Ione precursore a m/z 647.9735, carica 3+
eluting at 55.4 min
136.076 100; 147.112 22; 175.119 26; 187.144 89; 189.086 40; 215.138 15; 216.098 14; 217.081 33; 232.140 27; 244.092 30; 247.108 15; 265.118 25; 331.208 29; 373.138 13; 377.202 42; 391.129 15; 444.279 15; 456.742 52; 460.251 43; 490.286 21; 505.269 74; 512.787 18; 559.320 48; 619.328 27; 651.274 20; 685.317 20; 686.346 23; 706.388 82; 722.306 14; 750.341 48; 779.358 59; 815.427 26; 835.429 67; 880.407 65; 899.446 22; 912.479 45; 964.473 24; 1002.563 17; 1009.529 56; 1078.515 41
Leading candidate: TIKTPEDGGYTC[+57.0215]EITEK
Reliability: firm
PTMs: carbamidomethylation on C12 | Elemental formula: C82H132N20O32S | Precursor mass error: -2.6 ppm | Share of listed intensity explained: 34% | Bond coverage: 9 of 16 | Protein: Microtubule-associated protein 1B (Map1b, P14873) | Protein's organism: Mus musculus | Precursor neutral mass: 1940.899 Da
Fragment annotation: 136.076 (Y immonium); 187.144 (a2); 880.407 (y7); 779.358 (y6); 377.202 (y3); 619.328 (y5); 899.446 (b9); 147.112 (y1); 490.286 (y4); 391.129 (internal-TC[+57.0215]E); 215.138 (b2); 444.279 (b4)

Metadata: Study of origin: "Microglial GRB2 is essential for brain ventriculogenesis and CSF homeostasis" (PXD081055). In terms of species, the sample is from Mus musculus. Recorded for this sample: material: whole brain; genotype: microglia-specific Grb2 knockout (Cx3cr1-Cre Grb2 fl/fl); health: hydrocephalus. Cleaved with trypsin. Spectra were recorded on Q Exactive Plus using HCD fragmentation.